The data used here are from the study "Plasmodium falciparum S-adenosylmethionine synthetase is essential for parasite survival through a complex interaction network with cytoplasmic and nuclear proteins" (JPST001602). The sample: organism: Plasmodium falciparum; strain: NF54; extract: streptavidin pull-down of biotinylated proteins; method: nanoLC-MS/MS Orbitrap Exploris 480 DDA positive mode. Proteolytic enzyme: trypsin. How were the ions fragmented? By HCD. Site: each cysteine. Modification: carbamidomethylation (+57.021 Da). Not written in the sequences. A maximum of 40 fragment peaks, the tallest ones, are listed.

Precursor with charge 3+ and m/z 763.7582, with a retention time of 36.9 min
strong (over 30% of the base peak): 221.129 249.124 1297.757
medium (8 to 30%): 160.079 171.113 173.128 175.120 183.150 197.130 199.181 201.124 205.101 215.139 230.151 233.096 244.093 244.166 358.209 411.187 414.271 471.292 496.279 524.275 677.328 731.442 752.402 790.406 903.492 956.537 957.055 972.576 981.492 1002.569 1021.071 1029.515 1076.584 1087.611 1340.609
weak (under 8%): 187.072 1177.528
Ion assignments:
244.166,y2 +PK
358.209,y3 +N
471.292,y4 +L
731.442,y6 +FI
972.576,y9 +GAI
1087.611,y10 +N[+0.9840]
1297.757,y12 +PI
956.537,y18 2+
1021.071,y19 2+ +E
249.124,b2 +TF
221.129,a2
187.072,internal EG
197.130,internal LT-H2O
215.139,internal LT
230.151,internal TK
244.093,internal N[+0.9840]GA
Sequence: TFEGNLTTKPIN[+0.9840]GAIFILNPK, 0.90
PTMs: deamidation on N12
Formula: C106H169N25O31
Monoisotopic mass: 2288.2416 Da
Precursor error: +4.9 ppm
Share of listed intensity explained: 52%
Bond coverage: 9 of 20
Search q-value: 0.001
Neutral mass: 2288.253 Da
Order not fixed by the main ion series: T1-F2, G4-K9, P10-I11, G13-I15, F16-I17, P20-K21